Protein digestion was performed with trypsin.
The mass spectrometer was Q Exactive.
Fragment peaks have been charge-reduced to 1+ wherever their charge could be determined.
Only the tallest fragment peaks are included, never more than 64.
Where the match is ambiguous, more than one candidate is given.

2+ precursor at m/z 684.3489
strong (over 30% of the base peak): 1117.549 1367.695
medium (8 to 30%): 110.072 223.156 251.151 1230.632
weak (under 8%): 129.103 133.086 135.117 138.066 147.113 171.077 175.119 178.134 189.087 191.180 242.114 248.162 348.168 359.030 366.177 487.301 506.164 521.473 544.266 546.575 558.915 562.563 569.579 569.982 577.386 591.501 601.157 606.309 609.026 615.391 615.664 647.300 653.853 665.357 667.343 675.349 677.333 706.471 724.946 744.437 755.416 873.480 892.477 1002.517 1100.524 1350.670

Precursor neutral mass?
First m/z − 1.00728, then × 2: 1366.683 Da.

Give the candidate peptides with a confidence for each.
HLDEEEKAQLR
ID confidence: 0.99

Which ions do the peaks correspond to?
ion	m/z
y1 +R	175.12
y4 +AQL	487.30
y5 +K	615.39
y6 +E	744.44
y7 +E	873.48
y8 +E	1002.52
y9 +D	1117.55
y10 +L	1230.63
b2 +HL	251.15
b3 +D	366.18
y9-NH3	1100.52
b3-H2O	348.17
a2	223.16
p-H2O++	675.35
p	1367.70
imm H	110.07

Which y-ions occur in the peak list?
y1, y4, y5, y6, y7, y8, y9 and y10.

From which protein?
Nodulin-like domain-containing protein (Tb07.2F2.90, Q57VL5), residues 219 to 229; it is shared, with other genes numbering 3.

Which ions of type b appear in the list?
b2 and b3.